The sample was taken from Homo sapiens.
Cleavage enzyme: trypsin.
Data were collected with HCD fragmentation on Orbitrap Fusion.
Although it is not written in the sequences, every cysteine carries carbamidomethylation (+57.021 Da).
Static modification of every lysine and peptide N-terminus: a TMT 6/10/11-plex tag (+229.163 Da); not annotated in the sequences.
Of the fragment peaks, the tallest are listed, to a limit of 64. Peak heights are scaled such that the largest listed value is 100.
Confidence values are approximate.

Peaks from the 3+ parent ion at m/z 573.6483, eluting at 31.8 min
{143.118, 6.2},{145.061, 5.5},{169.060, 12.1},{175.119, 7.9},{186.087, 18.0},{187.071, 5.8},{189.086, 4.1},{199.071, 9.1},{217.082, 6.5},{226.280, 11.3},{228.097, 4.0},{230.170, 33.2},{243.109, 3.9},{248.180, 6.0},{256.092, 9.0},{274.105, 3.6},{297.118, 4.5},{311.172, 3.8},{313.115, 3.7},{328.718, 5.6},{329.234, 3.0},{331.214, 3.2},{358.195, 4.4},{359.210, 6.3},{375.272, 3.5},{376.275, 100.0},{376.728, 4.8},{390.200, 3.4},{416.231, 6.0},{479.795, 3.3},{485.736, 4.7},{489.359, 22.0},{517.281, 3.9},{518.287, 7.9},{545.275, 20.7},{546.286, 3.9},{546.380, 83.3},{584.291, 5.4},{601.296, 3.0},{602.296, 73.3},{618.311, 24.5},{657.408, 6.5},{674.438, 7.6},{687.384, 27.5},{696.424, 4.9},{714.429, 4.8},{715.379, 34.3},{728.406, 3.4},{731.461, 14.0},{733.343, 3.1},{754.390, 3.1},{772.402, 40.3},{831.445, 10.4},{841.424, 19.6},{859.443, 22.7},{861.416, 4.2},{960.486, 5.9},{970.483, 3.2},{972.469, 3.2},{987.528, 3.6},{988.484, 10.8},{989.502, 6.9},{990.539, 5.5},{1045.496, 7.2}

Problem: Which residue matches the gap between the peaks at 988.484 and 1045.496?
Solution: The residue mass of glycine (G) is 57.021, which matches the gap of 57.012.

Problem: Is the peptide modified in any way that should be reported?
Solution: No.

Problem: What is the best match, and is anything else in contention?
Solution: EGEGLGSEGQGIK (confidence 99%)

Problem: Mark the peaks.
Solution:
m/z 145.061: int(GS)
m/z 169.060: int(GE-18)
m/z 186.087: int(GQ)
m/z 187.071: int(GE)
m/z 189.086: int(SE-28)
m/z 199.071: int(SE-18)
m/z 217.082: int(SE)
m/z 230.170: intact tag
m/z 243.109: int(GQG)
m/z 256.092: int(GSE-18)
m/z 274.105: int(GSE)
m/z 331.214: a1
m/z 359.210: b1
m/z 376.275: y1
m/z 416.231: b2
m/z 489.359: y2
m/z 517.281: a3
m/z 545.275: b3
m/z 546.380: y3
m/z 584.291: b4-18
m/z 602.296: b4
m/z 657.408: y4-17
m/z 674.438: y4
m/z 687.384: a5
m/z 714.429: y5-17
m/z 715.379: b5
m/z 731.461: y5
m/z 754.390: b6-18
m/z 772.402: b6
m/z 841.424: b7-18
m/z 960.486: a8
m/z 987.528: y8-17
m/z 988.484: b8
m/z 1045.496: b9

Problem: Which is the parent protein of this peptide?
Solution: SURP and G-patch domain-containing protein 1 (SUGP1, Q8IWZ8), residues 577 to 589.

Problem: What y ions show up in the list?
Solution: y1, y2, y3, y4 and y5.